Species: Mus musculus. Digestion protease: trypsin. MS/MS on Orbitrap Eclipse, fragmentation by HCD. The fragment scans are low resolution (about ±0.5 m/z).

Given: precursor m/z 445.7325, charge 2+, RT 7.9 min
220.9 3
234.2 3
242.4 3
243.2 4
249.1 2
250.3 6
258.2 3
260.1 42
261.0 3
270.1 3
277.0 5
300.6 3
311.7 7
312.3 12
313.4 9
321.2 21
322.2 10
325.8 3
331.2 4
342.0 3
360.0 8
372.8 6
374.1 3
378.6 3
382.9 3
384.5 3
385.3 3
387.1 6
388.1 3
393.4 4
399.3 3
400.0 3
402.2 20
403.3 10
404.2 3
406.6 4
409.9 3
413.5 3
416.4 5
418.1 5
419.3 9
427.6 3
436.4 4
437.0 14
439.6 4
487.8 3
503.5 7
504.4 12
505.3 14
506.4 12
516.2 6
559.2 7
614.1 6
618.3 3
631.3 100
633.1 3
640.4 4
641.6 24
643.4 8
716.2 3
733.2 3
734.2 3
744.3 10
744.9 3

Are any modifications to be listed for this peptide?
No, there is none to report.

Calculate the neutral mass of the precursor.
Applying (m/z − 1.00728) × 2 yields 889.450 Da.

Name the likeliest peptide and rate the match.
RTEEDLK (firm)

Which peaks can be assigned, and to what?
258.2: b2
260.1: y2
387.1: b3
437.0: parent-H2O^2
504.4: y4
516.2: b4
631.3: b5
734.2: y6
744.3: b6

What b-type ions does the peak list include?
b2, b3, b4, b5 and b6.

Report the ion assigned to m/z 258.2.
The peak at m/z 258.2 belongs to b2, i.e. the first 2 residues (RT), charge 1+.